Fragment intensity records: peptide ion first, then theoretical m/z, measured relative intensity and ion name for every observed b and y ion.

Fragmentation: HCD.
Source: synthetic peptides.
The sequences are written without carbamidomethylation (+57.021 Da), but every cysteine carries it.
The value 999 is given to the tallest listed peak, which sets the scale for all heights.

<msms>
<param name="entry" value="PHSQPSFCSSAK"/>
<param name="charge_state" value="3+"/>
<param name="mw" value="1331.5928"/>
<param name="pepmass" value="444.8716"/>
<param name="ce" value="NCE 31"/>
<moz>147.113 218.150 225.608 235.119 276.626 305.182 317.651 322.151 392.214 442.203 450.210 506.232 547.262 549.748 552.245 618.277 634.294 699.313 786.345 883.398</moz>
<intensity>569 170 50 669 30 250 130 60 460 210 839 120 20 90 929 270 70 999 290 30</intensity>
<label>"y1" "y2" "b4^2+" "b2" "y5^2+" "y3" "b6^2+" "b3" "y4" "y8^2+" "b4" "y9^2+" "b5" "y10^2+" "y5" "y11^2+" "b6" "y6" "y7" "y8"</label>
</msms>

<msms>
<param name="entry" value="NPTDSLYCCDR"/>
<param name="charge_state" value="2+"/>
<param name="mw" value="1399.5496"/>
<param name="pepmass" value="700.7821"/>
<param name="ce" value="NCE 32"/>
<moz>175.119 212.103 290.146 313.151 387.139 428.178 443.681 450.177 515.210 610.207 628.294 643.761 773.271 886.355 973.387 1088.414 1189.461 1286.514</moz>
<intensity>190 240 50 50 30 60 20 140 30 539 20 230 999 290 500 539 360 20</intensity>
<label>"y1" "b2" "y2" "b3" "y5^2+" "b4" "y6^2+" "y3" "b5" "y4" "b6" "y10^2+" "y5" "y6" "y7" "y8" "y9" "y10"</label>
</msms>

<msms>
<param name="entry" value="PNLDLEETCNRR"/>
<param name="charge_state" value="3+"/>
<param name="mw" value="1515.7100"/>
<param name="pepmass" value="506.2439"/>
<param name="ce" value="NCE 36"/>
<moz>166.114 175.119 212.103 303.150 325.187 331.220 353.674 418.196 440.214 445.263 482.717 539.259 553.298 596.772 605.294 653.314 706.341 710.336 835.384 964.427 1192.537</moz>
<intensity>40 300 430 10 40 20 210 240 60 20 200 999 10 440 10 460 20 799 20 20 10</intensity>
<label>"y2^2+" "y1" "b2" "y4^2+" "b3" "y2" "y5^2+" "y6^2+" "b4" "y3" "y7^2+" "y8^2+" "b5" "y9^2+" "y4" "y10^2+" "y5" "y11^2+" "y6" "y7" "y9"</label>
</msms>